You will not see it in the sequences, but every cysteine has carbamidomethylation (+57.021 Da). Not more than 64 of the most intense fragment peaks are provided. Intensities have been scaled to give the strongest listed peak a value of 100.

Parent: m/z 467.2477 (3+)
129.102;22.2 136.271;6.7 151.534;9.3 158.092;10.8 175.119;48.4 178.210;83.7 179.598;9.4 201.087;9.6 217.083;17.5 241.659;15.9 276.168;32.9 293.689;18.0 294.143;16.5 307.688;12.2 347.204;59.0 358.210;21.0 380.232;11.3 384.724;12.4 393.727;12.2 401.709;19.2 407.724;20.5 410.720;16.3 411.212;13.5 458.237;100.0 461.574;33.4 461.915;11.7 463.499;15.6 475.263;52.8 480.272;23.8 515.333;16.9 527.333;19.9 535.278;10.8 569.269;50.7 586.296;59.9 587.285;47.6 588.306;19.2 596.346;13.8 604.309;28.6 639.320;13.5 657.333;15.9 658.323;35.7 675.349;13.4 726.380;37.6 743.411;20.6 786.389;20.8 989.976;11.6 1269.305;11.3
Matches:
1) KRELSEAE[Dehydrated]QATR: probable, 90%
Monoisotopic mass: 1398.7215 Da | Error: -0.2 ppm | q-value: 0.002 | Measured neutral mass: 1398.721 Da | Order not fixed by the main ion series: K1-L4
Explained peaks:
y1: 175.12
y2: 276.17
y3: 347.20
y4: 475.26
y5: 586.30
y6: 657.33
b4: 527.33
b5(2+): 307.69
b6: 743.41
b7(2+): 407.72
y1-NH3: 158.09
y4-NH3: 458.24
y5-NH3: 569.27
y6-H2O: 639.32
b5-H2O: 596.35
b6-NH3: 726.38
b11-H2O(2+): 604.31
precursor-NH3(3+): 461.57
int EA: 201.09
int SE: 217.08

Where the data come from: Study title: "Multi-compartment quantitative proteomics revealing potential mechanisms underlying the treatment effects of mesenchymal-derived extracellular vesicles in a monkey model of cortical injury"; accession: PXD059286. The sample under study is from Macaca mulatta. Experimental condition: material: depleted plasma; health: cortical injury of primary motor cortex; time: 14 days after injury (before second infusion). Peptides were generated by digestion with trypsin. Run on Orbitrap Fusion Lumos, fragmented with HCD.